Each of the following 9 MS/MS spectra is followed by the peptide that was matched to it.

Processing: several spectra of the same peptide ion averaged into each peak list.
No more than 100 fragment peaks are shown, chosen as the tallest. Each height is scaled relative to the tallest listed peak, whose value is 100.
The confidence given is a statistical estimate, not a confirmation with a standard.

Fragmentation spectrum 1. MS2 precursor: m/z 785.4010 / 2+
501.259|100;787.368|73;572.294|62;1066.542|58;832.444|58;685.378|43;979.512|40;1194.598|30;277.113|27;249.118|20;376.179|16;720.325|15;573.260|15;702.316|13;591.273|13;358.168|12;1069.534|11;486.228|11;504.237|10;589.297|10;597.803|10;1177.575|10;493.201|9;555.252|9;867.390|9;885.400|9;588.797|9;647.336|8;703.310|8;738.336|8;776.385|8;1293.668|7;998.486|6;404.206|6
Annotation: a2 (249.118) | b2 (277.113) | b3-H2O (358.168) | b3 (376.179) | y3 (404.206) | b4-H2O (486.228) | y4 (501.259) | b4 (504.237) | y5 (572.294) | b5-H2O (573.260) | y10-H2O++ (588.797) | y10-H2O++ M+1 (589.297) | b5 (591.273) | y10++ (597.803) | y11++ (647.336) | y6 (685.378) | b6-H2O (720.325) | b6 (738.336) | p-H2O++ (776.385) | y7 (832.444) | b7-H2O (867.390) | b7 (885.400) | y8 (979.512) | b8 (998.486) | y9 (1066.542) | y10-NH3 (1177.575) | y10 (1194.598) | y11 (1293.668)
Peptide matches:
1. EFVQSFFLAPQEK - 99%
Molecular formula: C75H108N16O21
Intensity explained: 84%

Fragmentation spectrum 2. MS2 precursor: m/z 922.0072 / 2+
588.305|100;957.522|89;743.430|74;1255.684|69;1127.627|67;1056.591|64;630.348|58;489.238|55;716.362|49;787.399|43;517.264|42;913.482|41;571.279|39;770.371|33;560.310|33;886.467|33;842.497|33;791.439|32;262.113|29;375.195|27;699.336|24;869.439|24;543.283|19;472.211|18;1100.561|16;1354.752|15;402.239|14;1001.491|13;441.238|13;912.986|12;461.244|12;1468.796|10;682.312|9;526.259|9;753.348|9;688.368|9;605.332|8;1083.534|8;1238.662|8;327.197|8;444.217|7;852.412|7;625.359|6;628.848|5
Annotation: b2 (262.113) | internal LNV (327.197) | b3 (375.195) | y3 (402.239) | internal NLNV (441.238) | a4 (461.244) | b4-NH3 (472.211) | b4 (489.238) | y4 (517.264) | a5 (560.310) | b5-NH3 (571.279) | b5 (588.305) | y5 (630.348) | a6 (688.368) | b6-NH3 (699.336) | b6 (716.362) | y6 (743.430) | b7-NH3 (770.371) | b7 (787.399) | y14++ (791.439) | y7 (842.497) | b8-NH3 (869.439) | b8 (886.467) | p-H2O++ (912.986) | p-NH3++ (913.482) | y8 (957.522) | b9 (1001.491) | y9 (1056.591) | b10-NH3 (1083.534) | b10 (1100.561) | y10 (1127.627) | y11-NH3 (1238.662) | y11 (1255.684) | y12 (1354.752) | y13 (1468.796)
Peptide matches:
1. FNLNVQAVDVLLDNIR - 99%
Molecular formula: C82H135N23O25
Intensity explained: 94%

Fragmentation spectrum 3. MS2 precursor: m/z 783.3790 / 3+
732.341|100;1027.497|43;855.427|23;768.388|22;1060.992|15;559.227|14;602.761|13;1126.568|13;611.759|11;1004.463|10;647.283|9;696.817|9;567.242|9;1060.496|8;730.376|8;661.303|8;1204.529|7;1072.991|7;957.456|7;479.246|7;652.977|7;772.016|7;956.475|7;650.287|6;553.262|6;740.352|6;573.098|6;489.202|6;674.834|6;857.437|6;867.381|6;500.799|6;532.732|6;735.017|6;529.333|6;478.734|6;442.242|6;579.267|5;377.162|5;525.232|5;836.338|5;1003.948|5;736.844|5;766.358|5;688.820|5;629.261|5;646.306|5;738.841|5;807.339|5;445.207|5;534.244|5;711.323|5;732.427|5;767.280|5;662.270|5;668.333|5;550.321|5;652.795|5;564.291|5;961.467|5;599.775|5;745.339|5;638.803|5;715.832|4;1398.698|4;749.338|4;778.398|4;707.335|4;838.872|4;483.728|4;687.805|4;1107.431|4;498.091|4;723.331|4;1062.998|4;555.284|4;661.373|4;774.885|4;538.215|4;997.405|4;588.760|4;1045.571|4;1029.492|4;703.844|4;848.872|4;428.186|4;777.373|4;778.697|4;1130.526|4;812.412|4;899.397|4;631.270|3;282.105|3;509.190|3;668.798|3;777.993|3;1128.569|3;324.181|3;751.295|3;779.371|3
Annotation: b3-H2O (324.181) | y9++ (478.734) | b9++ (532.732) | b5-NH3 (553.262) | y11-NH3++ (555.284) | b10-H2O++ (567.242) | b11-H2O++ (602.761) | b11++ (611.759) | b12-NH3++ (652.795) | b12++ (661.303) | b13-H2O++ (687.805) | b13++ (696.817) | y20+++ (707.335) | b14-NH3++ (738.841) | y21+++ (740.352) | y7 (768.388) | p-H2O+++ (777.373) | y8 (855.427) | y9 (956.475) | y19++ (1003.948) | y19++ M+1 (1004.463) | y10 (1027.497) | y20++ (1060.496) | y20++ M+1 (1060.992) | b20++ (1072.991) | y11 (1126.568) | b11-H2O (1204.529) | y14 (1398.698)
Peptide matches:
1. EVLNNNHENSAVATSDLQHAGK - 90%
Molecular formula: C96H154N32O37
Intensity explained: 37%

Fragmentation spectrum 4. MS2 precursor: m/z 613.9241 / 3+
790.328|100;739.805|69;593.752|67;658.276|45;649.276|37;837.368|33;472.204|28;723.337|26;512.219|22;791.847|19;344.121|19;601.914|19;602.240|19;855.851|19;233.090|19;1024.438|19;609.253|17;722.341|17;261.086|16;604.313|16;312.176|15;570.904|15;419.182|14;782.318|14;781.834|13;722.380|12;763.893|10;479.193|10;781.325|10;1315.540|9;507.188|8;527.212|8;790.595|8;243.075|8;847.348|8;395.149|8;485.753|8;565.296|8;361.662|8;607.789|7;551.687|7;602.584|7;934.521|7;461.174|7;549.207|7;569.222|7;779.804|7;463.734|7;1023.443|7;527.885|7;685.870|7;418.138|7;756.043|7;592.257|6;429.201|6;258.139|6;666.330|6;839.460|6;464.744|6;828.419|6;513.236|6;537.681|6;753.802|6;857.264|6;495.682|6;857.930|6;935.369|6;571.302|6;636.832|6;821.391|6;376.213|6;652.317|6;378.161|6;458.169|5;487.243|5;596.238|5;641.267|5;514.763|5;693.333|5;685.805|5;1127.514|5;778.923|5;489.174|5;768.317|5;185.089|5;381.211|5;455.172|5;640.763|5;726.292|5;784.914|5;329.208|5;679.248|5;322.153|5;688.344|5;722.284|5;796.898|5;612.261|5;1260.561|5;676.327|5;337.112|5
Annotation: a2 (233.090) | b2-H2O (243.075) | b2 (261.086) | y2 (312.176) | b3-H2O (344.121) | y6++ (419.182) | y3-NH3 (455.172) | y3 (472.204) | b4-H2O (507.188) | y7++ (512.219) | y12+++ (570.904) | y8++ (593.752) | y4 (609.253) | y9-H2O++ (649.276) | y9++ (658.276) | y5 (722.341) | y10++ (739.805) | y11-H2O++ (781.325) | y11-H2O++ M+1 (781.834) | y11++ (790.328) | y6 (837.368) | y12-NH3++ (847.348) | y12++ (855.851) | y7 (1023.443) | y9 (1315.540)
Peptide matches:
1. EMTYEYWDLHC(cam)HR - 99%
Molecular formula: C81H110N22O24S2
Intensity explained: 53%

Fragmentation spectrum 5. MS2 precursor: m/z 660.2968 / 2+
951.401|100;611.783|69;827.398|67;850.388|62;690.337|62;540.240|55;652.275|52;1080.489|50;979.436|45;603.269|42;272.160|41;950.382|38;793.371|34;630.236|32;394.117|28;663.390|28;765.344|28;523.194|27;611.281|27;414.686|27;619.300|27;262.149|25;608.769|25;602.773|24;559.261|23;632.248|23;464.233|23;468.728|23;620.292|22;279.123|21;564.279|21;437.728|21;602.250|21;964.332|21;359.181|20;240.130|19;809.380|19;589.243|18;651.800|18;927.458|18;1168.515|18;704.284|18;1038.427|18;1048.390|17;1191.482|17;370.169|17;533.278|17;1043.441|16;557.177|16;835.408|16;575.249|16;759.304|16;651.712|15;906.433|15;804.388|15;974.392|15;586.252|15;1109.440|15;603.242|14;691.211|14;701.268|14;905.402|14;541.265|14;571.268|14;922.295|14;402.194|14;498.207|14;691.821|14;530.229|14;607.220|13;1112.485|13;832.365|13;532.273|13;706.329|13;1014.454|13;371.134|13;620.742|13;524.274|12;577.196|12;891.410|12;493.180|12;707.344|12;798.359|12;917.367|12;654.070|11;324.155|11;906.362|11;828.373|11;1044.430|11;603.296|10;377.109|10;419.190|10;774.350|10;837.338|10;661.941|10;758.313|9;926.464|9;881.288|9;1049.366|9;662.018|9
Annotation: b3 (394.117) | b4 (493.180) | y6-NH3 (602.250) | y11++ (602.773) | y6 (619.300) | b5 (630.236) | p-NH3++ (651.800) | y7 (690.337) | b6 (701.268) | b7 (758.313) | y8-H2O (809.380) | y8 (827.398) | y9 (926.464) | b10 (1044.430)
Peptide matches:
1. DYDVHAGSQAEK - 99%
Molecular formula: C55H82N16O22
Intensity explained: 17%

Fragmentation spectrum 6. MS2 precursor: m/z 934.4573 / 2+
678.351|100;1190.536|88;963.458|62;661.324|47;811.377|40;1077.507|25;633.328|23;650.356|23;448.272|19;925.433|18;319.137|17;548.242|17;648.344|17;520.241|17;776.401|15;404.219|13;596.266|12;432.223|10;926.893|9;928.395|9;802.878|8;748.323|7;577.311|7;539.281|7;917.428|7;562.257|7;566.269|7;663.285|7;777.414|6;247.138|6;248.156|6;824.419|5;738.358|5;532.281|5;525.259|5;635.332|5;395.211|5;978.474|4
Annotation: b2 (247.138) | y2 (248.156) | internal FGN (319.137) | internal FGNL (432.223) | y4 (448.272) | b5-NH3 (548.242) | y5 (577.311) | y6 (648.344) | a6 (650.356) | b6-NH3 (661.324) | b6 (678.351) | y8 (776.401) | y8 M+1 (777.414) | y16++ (811.377) | p-H2O++ (925.433) | y12 (1190.536)
Peptide matches:
1. FVFGNLPSDDGAAETVTK - 90%
Molecular formula: C83H126N20O29
Intensity explained: 63%

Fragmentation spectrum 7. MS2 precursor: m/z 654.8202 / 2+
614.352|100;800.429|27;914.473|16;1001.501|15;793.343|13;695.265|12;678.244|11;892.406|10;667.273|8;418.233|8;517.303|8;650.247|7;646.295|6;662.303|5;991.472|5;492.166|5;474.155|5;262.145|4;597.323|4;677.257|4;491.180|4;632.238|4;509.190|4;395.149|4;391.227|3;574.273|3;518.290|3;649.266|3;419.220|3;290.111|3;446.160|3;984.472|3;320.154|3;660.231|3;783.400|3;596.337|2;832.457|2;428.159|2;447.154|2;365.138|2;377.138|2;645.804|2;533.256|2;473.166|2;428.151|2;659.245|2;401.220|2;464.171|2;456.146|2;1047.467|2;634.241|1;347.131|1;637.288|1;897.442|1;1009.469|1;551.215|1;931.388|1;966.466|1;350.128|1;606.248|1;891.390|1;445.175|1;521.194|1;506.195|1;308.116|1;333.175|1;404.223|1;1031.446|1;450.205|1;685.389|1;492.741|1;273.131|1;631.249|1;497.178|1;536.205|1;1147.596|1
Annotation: y2 (262.145) | b3-H2O (290.111) | b3 (308.116) | internal YSN-H2O (347.131) | internal YSN (365.138) | b4-H2O (377.138) | b4 (395.149) | y4 (418.233) | b5-H2O (491.180) | b5-NH3 (492.166) | y9-NH3++ (492.741) | b5 (509.190) | y5 (517.303) | internal YSNW (551.215) | y10-NH3++ (574.273) | y6-H2O (596.337) | y6-NH3 (597.323) | y6 (614.352) | p-H2O++ (645.804) | p-NH3++ (646.295) | a6 (667.273) | b6-H2O (677.257) | b6-NH3 (678.244) | b6 (695.265) | y7-NH3 (783.400) | y7 (800.429) | b8 (891.390) | y8-NH3 (897.442) | y8 (914.473) | b9-NH3 (931.388) | y9-NH3 (984.472) | y9 (1001.501) | b10 (1047.467)
Peptide matches:
1. GSYSNWPVGVSR - 99%
Molecular formula: C58H85N17O18
Intensity explained: 71%

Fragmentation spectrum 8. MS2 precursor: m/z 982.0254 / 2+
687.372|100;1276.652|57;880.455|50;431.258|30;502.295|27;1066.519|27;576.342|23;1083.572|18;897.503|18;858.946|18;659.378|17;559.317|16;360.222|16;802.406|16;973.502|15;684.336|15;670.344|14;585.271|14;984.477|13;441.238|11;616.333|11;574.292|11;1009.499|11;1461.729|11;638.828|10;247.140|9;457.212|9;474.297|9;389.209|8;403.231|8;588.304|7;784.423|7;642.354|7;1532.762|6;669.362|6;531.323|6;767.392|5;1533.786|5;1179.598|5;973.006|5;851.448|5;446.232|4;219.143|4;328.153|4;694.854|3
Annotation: a2 (219.143) | b2 (247.140) | internal AAGQ (328.153) | b3 (360.222) | b4 (431.258) | y4 (457.212) | a5 (474.297) | b5 (502.295) | a6 (531.323) | b6 (559.317) | y5 (585.271) | y12++ (638.828) | a7 (659.378) | b7-H2O (669.362) | b7-NH3 (670.344) | y6 (684.336) | b7 (687.372) | b8-NH3 (767.392) | b8 (784.423) | y16++ (802.406) | y17++ (858.946) | y8 (880.455) | b9 (897.503) | p-H2O++ (973.006) | p-NH3++ (973.502) | y9 (1009.499) | y10 (1066.519) | b11 (1083.572) | y11 (1179.598) | y12 (1276.652) | y14 (1461.729) | y15 (1532.762) | y15 M+1 (1533.786)
Peptide matches:
1. FVLAAGQPLGEPVVQHGPF - 99%
Molecular formula: C93H139N23O24
Intensity explained: 84%

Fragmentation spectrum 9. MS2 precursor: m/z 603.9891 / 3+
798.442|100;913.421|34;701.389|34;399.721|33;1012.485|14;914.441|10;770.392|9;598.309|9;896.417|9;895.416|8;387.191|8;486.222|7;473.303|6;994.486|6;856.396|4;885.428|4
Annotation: y8++ (399.721) | y5 (473.303) | b6 (598.309) | y7 (701.389) | y8 (798.442) | b10 (856.396) | a11 (885.428) | b11-H2O (895.416) | b11-H2O M+1 (896.417) | b11 (913.421) | b12-H2O (994.486) | b12 (1012.485)
Peptide matches:
1. GLEQGISGGGGVPPMLVGGK - 90%
Molecular formula: C78H132N22O25S
Intensity explained: 89%

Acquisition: The biological source of the sample is Zea mays. Precursor fragmentation: CID.